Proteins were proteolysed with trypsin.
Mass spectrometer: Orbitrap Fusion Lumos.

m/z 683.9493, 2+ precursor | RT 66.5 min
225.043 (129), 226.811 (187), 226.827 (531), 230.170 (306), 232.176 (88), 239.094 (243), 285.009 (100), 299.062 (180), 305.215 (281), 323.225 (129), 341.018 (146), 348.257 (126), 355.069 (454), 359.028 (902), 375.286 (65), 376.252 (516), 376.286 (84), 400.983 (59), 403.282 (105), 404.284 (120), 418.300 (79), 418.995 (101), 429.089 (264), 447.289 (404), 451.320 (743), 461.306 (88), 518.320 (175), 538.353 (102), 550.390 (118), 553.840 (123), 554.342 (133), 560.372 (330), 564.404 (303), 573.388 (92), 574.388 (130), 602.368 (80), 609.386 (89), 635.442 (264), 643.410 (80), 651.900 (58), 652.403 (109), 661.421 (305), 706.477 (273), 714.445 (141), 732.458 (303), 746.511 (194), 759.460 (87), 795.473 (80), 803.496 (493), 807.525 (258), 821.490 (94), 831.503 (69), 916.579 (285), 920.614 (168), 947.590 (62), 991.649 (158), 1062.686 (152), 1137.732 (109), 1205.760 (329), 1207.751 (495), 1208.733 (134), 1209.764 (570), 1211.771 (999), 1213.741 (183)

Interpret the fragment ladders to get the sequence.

In neutral form, the 2+ precursor at m/z 683.9493 has a mass of 1365.884 Da.

Reading the y ions from the C-terminus, with water plus a proton (19.018) as the start:
y1 451.320: +432.302 = K(+304.21)
y2 564.404: +113.084 = L/I
y3 635.442: +71.038 = A
y4 706.477: +71.035 = A
y5 807.525: +101.048 = T
y6 920.614: +113.089 = L/I
y7 991.649: +71.035 = A
What is left from the last y ion to MH+: 375.24 = A with the terminal +304.21

b fragments, read from the N-terminus, starting with one proton (1.007):
b1 376.252: +375.245 = A with the terminal +304.21
b2 447.289: +71.037 = A
b3 560.372: +113.083 = L/I
b4 661.421: +101.049 = T
b5 732.458: +71.037 = A
b6 803.496: +71.038 = A
b7 916.579: +113.083 = L/I
Step from the last b ion to MH+ less water: 432.30 = K(+304.21)

The match is (+304.21)-AALTAALK(+304.21) (calculated mass 1365.884 Da). The masses do not tell L from I, so that choice is not read from the ladders.

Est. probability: 99%
Ions assigned:
y1	451.320
y2	564.404
y3	635.442
y4	706.477
y5	807.525
y6	920.614
y7	991.649
b1	376.252
b2	447.289
b3	560.372
b4	661.421
b5	732.458
b6	803.496
b7	916.579
b4-H2O	643.410
b5-H2O	714.445
a1	348.257
cleaved tag	305.215